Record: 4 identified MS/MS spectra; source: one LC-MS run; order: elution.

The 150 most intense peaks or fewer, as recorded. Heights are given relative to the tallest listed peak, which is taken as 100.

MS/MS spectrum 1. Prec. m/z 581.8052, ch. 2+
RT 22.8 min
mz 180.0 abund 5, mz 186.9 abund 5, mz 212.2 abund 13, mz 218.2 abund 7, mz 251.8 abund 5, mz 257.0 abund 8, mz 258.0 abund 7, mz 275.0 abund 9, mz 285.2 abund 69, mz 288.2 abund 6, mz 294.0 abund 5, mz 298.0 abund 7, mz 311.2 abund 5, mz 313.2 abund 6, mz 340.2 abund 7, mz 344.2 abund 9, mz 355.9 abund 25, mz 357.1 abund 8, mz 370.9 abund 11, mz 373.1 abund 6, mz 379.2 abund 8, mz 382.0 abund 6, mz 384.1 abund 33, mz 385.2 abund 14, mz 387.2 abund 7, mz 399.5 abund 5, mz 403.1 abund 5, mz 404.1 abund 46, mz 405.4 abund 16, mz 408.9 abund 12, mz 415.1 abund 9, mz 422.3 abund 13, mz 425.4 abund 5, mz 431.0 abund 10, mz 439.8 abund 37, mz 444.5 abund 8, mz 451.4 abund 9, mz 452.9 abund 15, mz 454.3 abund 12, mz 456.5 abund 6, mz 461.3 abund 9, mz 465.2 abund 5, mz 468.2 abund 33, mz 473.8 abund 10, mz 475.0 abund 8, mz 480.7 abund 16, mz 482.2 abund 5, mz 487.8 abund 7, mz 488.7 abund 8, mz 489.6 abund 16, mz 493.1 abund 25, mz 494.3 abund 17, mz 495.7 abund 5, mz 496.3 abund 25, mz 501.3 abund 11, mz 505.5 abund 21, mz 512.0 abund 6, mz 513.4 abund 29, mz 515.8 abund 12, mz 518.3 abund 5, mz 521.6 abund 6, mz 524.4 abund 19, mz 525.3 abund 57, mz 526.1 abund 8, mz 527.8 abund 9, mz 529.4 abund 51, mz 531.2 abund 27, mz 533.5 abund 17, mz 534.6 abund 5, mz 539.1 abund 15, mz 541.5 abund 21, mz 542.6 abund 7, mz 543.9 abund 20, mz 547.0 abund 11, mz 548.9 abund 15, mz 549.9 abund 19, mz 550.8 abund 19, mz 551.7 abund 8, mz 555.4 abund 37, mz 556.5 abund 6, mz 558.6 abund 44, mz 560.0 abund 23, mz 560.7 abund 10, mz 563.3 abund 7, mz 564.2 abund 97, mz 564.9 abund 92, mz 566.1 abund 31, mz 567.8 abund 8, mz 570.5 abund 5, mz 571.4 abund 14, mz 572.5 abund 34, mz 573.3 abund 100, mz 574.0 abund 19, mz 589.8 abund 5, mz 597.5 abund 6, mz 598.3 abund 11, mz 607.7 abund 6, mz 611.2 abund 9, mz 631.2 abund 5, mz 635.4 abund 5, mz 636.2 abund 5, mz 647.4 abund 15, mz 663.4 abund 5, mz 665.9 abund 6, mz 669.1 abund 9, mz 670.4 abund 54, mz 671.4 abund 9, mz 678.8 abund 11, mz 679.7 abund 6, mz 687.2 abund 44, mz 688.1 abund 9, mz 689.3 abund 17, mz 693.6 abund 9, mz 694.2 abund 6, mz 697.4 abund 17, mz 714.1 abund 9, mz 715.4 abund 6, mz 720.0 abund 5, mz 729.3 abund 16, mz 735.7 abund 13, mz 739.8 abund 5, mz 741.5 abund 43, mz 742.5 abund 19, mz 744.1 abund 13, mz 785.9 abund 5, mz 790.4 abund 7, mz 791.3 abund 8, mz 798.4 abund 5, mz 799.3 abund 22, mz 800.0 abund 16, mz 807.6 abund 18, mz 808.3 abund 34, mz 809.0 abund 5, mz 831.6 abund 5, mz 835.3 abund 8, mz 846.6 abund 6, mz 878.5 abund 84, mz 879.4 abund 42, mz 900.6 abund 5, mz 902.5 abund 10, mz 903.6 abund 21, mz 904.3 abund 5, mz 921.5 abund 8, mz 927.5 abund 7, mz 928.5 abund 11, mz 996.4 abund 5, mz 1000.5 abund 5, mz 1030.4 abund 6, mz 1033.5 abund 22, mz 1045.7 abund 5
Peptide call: HFHAPGGNGIR, very strong
Chemical formula: C51H75N19O13 | Precursor error: +14.3 ppm
Marked peaks: 285.2 b2, 288.2 y2, 404.1 b3-H2O, 422.3 b3, 439.8 y9++, 465.2 a4, 493.1 b4, 513.4 y10++, 572.5 precursor-H2O++, 573.3 y6, 647.4 b6, 670.4 y7, 671.4 y7 M+1, 741.5 y8, 742.5 y8 M+1, 790.4 a8, 878.5 y9, 879.4 y9 M+1

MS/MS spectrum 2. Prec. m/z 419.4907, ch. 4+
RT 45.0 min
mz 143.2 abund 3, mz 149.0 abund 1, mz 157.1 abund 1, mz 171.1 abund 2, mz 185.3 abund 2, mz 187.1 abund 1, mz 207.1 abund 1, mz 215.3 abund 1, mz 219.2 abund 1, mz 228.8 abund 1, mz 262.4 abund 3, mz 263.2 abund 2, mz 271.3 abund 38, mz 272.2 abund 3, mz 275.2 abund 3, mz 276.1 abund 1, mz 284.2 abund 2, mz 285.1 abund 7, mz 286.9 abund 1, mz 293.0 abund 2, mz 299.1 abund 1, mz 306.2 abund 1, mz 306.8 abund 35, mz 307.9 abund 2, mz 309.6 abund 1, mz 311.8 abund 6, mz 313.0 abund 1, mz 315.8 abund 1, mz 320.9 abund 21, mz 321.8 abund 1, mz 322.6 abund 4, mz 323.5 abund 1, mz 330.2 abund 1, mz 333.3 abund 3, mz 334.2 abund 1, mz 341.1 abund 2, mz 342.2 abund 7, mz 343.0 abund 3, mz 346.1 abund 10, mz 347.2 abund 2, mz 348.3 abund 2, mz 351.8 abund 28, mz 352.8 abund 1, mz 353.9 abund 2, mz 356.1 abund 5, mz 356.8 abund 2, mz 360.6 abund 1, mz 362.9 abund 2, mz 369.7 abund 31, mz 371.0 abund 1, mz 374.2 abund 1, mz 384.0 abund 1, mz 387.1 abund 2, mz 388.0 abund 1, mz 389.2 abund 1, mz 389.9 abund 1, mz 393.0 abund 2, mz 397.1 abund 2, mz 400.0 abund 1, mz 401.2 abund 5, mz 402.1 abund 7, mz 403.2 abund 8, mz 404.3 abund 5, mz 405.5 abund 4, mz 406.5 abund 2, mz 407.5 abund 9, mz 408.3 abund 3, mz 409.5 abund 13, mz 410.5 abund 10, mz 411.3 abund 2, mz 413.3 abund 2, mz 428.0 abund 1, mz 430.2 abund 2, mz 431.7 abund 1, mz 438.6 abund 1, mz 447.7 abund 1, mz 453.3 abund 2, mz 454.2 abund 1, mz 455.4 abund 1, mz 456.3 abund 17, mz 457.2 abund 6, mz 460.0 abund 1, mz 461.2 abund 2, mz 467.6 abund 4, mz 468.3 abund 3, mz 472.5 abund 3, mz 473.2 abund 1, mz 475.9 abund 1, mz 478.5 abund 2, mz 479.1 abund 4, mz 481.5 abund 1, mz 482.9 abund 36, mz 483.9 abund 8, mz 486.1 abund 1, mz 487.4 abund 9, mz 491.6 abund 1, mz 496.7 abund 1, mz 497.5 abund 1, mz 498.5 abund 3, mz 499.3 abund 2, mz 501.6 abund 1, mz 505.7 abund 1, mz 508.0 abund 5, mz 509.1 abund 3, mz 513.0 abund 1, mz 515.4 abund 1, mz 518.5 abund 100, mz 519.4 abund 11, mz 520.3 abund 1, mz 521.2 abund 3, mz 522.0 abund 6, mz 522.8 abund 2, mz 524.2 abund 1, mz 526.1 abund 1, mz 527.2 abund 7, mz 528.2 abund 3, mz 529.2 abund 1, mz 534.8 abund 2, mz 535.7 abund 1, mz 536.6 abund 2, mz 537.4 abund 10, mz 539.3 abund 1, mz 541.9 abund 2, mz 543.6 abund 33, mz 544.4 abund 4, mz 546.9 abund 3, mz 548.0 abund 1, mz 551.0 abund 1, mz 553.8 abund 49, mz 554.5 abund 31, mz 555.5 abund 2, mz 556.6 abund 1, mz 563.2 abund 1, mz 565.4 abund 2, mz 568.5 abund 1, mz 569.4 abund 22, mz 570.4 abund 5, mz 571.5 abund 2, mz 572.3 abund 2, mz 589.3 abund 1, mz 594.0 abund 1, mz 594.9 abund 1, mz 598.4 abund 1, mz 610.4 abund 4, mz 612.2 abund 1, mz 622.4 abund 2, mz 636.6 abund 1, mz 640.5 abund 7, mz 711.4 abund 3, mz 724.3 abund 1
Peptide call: LRGEIAAFDIKDAAGK, very strong
Chemical formula: C74H123N21O23 | Precursor error: +14.1 ppm
Marked peaks: 275.2 y3, 320.9 b6++, 346.1 y4 or y10+++, 351.8 y7++, 369.7 y11+++, 407.5 y12+++, 409.5 y8++, 456.3 b4, 457.2 b4 M+1, 482.9 y9++, 487.4 b9++, 518.5 y10++, 543.6 b10++, 553.8 y11++, 569.4 b5, 570.4 b5 M+1, 640.5 b6, 711.4 b7

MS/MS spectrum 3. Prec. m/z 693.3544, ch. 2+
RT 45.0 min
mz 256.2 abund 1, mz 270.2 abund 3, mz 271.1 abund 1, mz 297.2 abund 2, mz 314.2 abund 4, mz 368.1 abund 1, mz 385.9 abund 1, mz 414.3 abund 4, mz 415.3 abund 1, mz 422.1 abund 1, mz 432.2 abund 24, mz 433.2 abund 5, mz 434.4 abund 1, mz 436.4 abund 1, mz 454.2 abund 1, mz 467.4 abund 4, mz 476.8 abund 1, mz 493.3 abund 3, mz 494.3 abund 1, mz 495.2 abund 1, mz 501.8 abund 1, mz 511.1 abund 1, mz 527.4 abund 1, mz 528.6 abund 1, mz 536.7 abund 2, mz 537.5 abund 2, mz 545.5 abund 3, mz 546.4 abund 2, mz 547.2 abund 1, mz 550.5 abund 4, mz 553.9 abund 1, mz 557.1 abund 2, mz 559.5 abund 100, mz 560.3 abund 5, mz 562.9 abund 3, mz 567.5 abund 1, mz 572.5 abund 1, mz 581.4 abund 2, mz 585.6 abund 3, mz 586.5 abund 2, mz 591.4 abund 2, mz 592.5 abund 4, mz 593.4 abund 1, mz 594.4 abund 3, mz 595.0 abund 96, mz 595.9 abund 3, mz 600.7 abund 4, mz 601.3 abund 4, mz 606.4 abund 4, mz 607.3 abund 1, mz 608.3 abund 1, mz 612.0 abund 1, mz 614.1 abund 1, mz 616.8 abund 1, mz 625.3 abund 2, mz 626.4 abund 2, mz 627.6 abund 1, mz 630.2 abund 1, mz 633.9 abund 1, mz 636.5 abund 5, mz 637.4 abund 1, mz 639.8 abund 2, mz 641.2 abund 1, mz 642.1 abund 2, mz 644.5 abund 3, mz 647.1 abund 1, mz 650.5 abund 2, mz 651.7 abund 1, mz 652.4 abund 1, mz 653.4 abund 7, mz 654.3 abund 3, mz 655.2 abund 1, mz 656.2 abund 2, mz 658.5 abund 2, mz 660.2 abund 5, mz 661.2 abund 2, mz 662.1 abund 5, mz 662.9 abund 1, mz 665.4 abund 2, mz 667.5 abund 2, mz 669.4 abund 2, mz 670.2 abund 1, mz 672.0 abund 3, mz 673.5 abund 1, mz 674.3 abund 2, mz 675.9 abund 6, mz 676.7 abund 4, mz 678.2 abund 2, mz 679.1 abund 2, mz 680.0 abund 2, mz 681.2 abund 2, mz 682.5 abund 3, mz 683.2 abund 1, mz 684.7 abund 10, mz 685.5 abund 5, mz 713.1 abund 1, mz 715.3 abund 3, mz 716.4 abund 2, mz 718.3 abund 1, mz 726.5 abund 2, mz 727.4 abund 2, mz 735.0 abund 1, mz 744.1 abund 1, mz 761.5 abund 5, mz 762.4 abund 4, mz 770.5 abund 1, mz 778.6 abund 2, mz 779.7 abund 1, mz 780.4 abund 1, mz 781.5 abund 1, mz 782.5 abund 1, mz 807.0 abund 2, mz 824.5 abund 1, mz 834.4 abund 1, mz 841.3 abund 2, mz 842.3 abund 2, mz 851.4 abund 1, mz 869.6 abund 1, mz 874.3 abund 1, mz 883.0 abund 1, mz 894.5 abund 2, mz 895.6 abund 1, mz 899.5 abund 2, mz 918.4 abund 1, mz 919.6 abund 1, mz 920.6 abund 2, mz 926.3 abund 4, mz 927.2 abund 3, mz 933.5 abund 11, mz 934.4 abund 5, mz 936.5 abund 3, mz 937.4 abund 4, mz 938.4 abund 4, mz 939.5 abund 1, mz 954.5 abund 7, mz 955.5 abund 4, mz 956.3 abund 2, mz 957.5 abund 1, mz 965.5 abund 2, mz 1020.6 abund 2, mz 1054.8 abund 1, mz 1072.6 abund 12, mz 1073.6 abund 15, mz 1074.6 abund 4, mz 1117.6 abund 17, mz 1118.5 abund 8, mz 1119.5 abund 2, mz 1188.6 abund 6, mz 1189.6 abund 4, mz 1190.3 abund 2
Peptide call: ANQPTLTDIPC(cam)R, strong
Chemical formula: C57H96N18O20S | Precursor error: +12.5 ppm
Marked peaks: 297.2 b3-NH3, 314.2 b3, 414.3 y3-H2O, 415.3 y3-H2O M+1, 432.2 y3, 433.2 y3 M+1, 545.5 y4, 625.3 b6, 684.7 precursor-H2O++, 726.5 b7, 761.5 y6, 936.5 b9-H2O, 937.4 b9-NH3, 954.5 b9, 955.5 b9 M+1, 1072.6 y9

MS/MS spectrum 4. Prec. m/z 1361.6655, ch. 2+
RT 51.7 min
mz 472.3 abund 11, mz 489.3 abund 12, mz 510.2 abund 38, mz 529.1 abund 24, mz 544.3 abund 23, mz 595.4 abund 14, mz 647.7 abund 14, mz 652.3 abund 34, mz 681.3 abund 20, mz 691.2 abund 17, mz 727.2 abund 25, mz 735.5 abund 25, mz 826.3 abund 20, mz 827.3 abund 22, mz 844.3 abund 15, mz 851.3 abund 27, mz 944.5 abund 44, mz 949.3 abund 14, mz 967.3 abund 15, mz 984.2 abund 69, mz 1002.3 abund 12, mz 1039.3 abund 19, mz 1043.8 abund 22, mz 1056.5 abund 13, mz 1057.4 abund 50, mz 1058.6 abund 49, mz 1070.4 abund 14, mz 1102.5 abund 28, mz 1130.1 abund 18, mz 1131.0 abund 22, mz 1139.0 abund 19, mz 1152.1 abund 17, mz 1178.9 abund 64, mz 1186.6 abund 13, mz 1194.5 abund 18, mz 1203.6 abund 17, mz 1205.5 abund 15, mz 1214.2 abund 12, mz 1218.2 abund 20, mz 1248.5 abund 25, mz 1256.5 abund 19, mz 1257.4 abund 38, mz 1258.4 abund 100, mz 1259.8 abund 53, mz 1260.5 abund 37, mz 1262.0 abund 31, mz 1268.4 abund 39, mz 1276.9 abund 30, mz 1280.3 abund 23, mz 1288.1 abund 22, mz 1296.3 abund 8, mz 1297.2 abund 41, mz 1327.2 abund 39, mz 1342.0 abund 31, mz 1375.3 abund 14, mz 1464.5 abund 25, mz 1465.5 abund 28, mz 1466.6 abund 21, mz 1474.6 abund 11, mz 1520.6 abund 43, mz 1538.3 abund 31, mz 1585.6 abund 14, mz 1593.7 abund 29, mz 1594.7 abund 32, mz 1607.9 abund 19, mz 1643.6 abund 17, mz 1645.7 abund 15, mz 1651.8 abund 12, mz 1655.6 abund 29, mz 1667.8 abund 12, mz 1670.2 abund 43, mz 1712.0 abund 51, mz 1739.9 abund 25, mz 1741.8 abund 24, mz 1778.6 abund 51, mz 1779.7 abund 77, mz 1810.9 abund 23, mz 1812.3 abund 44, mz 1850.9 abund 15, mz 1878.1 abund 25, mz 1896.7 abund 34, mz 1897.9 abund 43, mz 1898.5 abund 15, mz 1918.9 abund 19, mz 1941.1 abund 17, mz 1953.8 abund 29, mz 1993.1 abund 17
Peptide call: YGENPHQSAAFYVEANPAEASVATAK, strong
Chemical formula: C120H176N32O41 | Precursor error: +18.1 ppm
Marked peaks: 489.3 y5, 681.3 b6-NH3, 826.3 b7, 944.5 y10, 967.3 b9-NH3, 984.2 b9, 1130.1 y22++, 1258.4 y13, 1464.5 b13, 1465.5 b13 M+1, 1520.6 y15, 1593.7 b14, 1594.7 b14 M+1, 1667.8 y16, 1778.6 b16, 1896.7 y19

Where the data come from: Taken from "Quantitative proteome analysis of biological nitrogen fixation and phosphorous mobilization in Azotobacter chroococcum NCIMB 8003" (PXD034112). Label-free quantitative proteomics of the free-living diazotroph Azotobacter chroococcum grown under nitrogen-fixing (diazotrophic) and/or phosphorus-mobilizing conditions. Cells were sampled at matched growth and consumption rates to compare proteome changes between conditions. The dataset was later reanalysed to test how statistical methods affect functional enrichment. Cells washed in phosphate buffer, sonicated, proteins precipitated with 2D Clean-Up kit, resuspended in urea buffer; label-free LC-MS/MS on Orbitrap Fusion. Sample conditions: organism: Azotobacter chroococcum; strain: NCIMB 8003; material: cells. Proteins were proteolysed with trypsin. For these measurements the instrument was Orbitrap Fusion and fragmentation was done by CID. The fragment scans are low resolution (about ±0.5 m/z).